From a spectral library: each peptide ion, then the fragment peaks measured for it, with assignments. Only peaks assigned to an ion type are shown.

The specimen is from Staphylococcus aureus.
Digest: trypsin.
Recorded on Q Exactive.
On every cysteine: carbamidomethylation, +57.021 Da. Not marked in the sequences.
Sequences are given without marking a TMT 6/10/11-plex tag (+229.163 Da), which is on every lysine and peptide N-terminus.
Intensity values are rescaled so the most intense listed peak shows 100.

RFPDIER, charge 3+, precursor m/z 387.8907
102.0553[10] (imm. E)
112.0873[18] (imm. R-NH3)
120.0811[49] (imm. F)
158.0925[10] (y1-NH3)
175.1190[75] (y1)
185.0906[3] (int(PD-CO))
201.1234[4] (int(DI-CO))
213.0871[17] (int(PD))
215.1395[4] (int(IE-CO))
229.1183[2] (int(DI))
230.1703[26] (whole tag)
243.1341[5] (int(IE))
286.1512[3] (y2-H2O)
287.1347[10] (y2-NH3)
304.1616[23] (y2)
315.7001[4] (b3++)
326.1716[3] (int(PDI))
360.1554[2] (int(FPD))
386.2718[42] (b1)
400.2193[3] (y3-NH3)
417.2458[69] (y3)
455.2143[2] (int(PDIE))
505.3449[19] (a2)
514.2617[5] (y4-H2O)
515.2446[6] (y4-NH3)
516.3132[56] (b2-NH3)
532.2732[46] (y4)
533.3391[5] (b2)
611.3146[3] (y5-H2O)
629.3255[40] (y5)
728.3924[17] (b4-NH3)
745.4196[100] (b4)
776.3932[10] (y6)
959.5510[12] (a6)
987.5536[8] (b6)
Match confidence: secure, 99%

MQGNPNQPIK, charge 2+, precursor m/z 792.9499
101.0712[2] (imm. Q)
212.1028[6] (int(NP))
230.1700[71] (whole tag)
300.1293[2] (int(QGN))
333.2154[15] (a1)
340.1613[10] (int(PNQ))
361.2103[31] (b1)
376.2755[61] (y1)
461.2740[7] (a2)
489.2688[27] (b2)
489.3593[5] (y2)
518.2960[2] (a3)
546.2902[18] (b3)
550.2974[1] (int(PNQPI))
568.4016[2] (y3-H2O)
586.4122[100] (y3)
632.3382[25] (a4)
643.3076[2] (b4-NH3)
660.3328[83] (b4)
696.4604[5] (y4-H2O)
697.4440[14] (y4-NH3)
714.4702[11] (y4)
757.3856[8] (b5)
783.9451[5] (parent-H2O++)
811.4862[4] (y5-NH3)
828.5126[7] (y5)
843.4346[4] (a6)
854.4052[3] (b6-NH3)
871.4280[24] (b6)
908.5397[4] (y6-NH3)
925.5659[56] (y6)
971.4926[16] (a7)
982.4595[6] (b7-NH3)
999.4866[46] (b7)
1022.5817[3] (y7-NH3)
1039.6096[5] (y7)
1079.6061[2] (y8-NH3)
1096.5333[2] (b8)
1096.6301[12] (y8)
1181.6296[5] (a9)
1192.6058[2] (b9-NH3)
1207.6635[6] (y9-NH3)
1209.6243[12] (b9)
1224.6887[9] (y9)
Match confidence: secure, 99%

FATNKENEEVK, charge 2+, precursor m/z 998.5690
230.1699[100] (whole tag)
349.2430[12] (a1)
376.2753[56] (y1)
377.2381[26] (b1)
420.2801[5] (a2)
448.2754[19] (b2)
475.3439[28] (y2)
521.3281[3] (a3)
549.3229[9] (b3)
575.3364[3] (b6++)
586.3731[3] (y3-H2O)
604.3860[20] (y3)
632.3575[3] (b7++)
663.3654[9] (b4)
667.3884[6] (y7++)
696.8797[8] (b8++)
715.4196[2] (y4-H2O)
724.4103[7] (y8++)
733.4290[8] (y4)
774.9343[11] (y9++)
830.4461[2] (y5-NH3)
847.4716[20] (y5)
958.5107[2] (y6-H2O)
976.5224[12] (y6)
992.6286[7] (a5)
1020.6252[10] (b5)
1121.6722[5] (a6)
1149.6656[18] (b6)
1263.7091[11] (b7)
1333.7738[8] (y7)
1364.7539[6] (a8)
1392.7517[18] (b8)
1430.7784[2] (y8-NH3)
1447.8188[9] (y8)
1493.7948[7] (a9)
1504.7719[2] (b9-NH3)
1521.7938[59] (b9)
1548.8622[13] (y9)
1592.8693[8] (a10)
1602.8580[3] (b10-H2O)
1619.8969[41] (y10)
1620.8618[20] (b10)
Match confidence: secure, 99%

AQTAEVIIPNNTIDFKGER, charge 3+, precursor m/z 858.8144
102.0552[4] (imm. E)
112.0870[2] (imm. R-NH3)
175.1187[13] (y1)
201.0866[2] (int(AE))
212.1026[5] (int(PN))
213.1593[2] (int(VI))
229.1182[2] (int(EV))
230.1698[20] (whole tag)
273.2119[5] (a1)
300.1547[2] (int(AEV))
301.2066[12] (b1)
302.1339[2] (int(TAE))
326.1452[3] (int(PNN))
342.2013[1] (int(EVI))
361.1827[3] (y3)
401.2024[3] (int(TAEV))
401.2704[3] (a2)
413.2388[1] (int(AEVI))
427.1933[2] (int(PNNT))
429.2652[12] (b2)
430.1929[2] (int(QTAE))
502.3172[2] (a3)
512.3045[1] (b3-H2O)
530.3127[10] (b3)
573.3560[1] (a4)
583.3388[4] (b4-H2O)
601.3501[17] (b4)
655.3049[2] (int(PNNTID))
691.4002[2] (int(FKGE))
702.3969[5] (a5)
712.3819[2] (b5-H2O)
718.4404[3] (y4)
730.3917[6] (b5)
751.4017[2] (y11-H2O++)
801.4656[5] (a6)
829.4603[85] (b6)
852.8105[3] (parent-H2O+++)
865.5076[49] (y5)
914.5520[3] (a7)
942.5443[57] (b7)
963.5087[3] (y6-NH3)
980.5339[9] (y6)
1027.6316[1] (a8)
1055.6278[24] (b8)
1076.5922[1] (y7-NH3)
1093.6190[7] (y7)
1194.6666[6] (y8)
1291.6820[3] (y9-NH3)
1308.7097[7] (y9)
1405.7285[2] (y10-NH3)
1422.7539[5] (y10)
1501.7881[2] (y11-H2O)
1502.7803[17] (y11-NH3)
1519.8049[100] (y11)
1615.8674[3] (y12-NH3)
1632.8879[12] (y12)
1709.9308[1] (b14)
1745.9725[4] (y13)
1845.0469[2] (y14)
2045.1102[1] (y16)
Match confidence: secure, 99%